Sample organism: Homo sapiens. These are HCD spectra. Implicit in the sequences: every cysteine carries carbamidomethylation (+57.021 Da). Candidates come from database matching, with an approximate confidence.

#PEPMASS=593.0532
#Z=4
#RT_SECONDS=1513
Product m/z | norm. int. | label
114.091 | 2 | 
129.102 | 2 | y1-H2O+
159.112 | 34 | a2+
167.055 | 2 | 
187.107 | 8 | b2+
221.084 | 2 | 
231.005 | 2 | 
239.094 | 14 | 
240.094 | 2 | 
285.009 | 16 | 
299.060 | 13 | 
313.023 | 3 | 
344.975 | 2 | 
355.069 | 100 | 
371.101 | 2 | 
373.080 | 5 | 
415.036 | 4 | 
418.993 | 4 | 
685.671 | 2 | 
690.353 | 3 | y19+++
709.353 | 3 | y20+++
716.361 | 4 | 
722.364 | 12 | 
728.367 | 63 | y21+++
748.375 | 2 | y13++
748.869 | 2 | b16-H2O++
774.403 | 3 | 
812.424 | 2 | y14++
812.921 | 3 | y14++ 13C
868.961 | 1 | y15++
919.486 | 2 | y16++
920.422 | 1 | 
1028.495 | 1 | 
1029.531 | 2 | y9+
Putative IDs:
#1 SVGGGSSTIKYTTTSSSSRKSYK: fairly high, 90%
Molecular formula: C99H165N29O38 | Calculated monoisotopic mass: 2368.1870 Da | Precursor error: -1.4 ppm | Matched intensity: 40% | Backbone bonds with an ion: 8 of 22 | Observed mass: 2368.184 Da | Residues whose order the peaks leave open: S1-V2, G5-S7, Y11-T14, S15-K23